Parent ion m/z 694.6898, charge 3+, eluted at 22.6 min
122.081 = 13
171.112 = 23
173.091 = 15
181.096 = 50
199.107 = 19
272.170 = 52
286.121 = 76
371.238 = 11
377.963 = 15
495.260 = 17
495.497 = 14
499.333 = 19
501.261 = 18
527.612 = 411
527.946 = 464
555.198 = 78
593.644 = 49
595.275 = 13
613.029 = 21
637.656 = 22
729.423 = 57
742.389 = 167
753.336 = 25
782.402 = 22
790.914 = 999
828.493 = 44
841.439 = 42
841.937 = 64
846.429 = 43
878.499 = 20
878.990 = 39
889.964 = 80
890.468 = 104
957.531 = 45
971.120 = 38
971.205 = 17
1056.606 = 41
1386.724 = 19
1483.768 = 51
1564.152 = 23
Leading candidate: ATMPTPPSENVEVTEKVPR
Confidence: 99%
Other candidates: none found
Calculated monoisotopic mass: 2081.0463 Da
Share of listed intensity explained: 61%
Backbone bonds with an ion: 13 of 18
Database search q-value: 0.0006
Protein match: Hsp88-like protein (SS50377_12298, V6LTM7)
Residues: 596-614
Species: Spironucleus salmonicida
Observed mass: 2081.048 Da
Peak annotations:
mz,ion
171.112,internal PT-CO
173.091,b(2)
181.096,internal PT-H2O
199.107,internal PT
272.170,y(2)
286.121,b(3)-H2O
371.238,y(3)
499.333,y(4)
593.644,y(16)+++
729.423,y(6)
742.389,y(13)++
782.402,y(14)-NH3++
790.914,y(14)++
828.493,y(7)
841.439,y(15)++
841.937,y(15)++ iso1
889.964,y(16)++
890.468,y(16)++ iso1
957.531,y(8)
1056.606,y(9)
1386.724,y(12)
1483.768,y(13)

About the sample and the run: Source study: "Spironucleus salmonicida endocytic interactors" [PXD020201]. Source organism: Spironucleus salmonicida. The sample: extract: native anti-HA co-immunoprecipitation eluate. Digestion was done with trypsin. Instrument used: Orbitrap Fusion Lumos.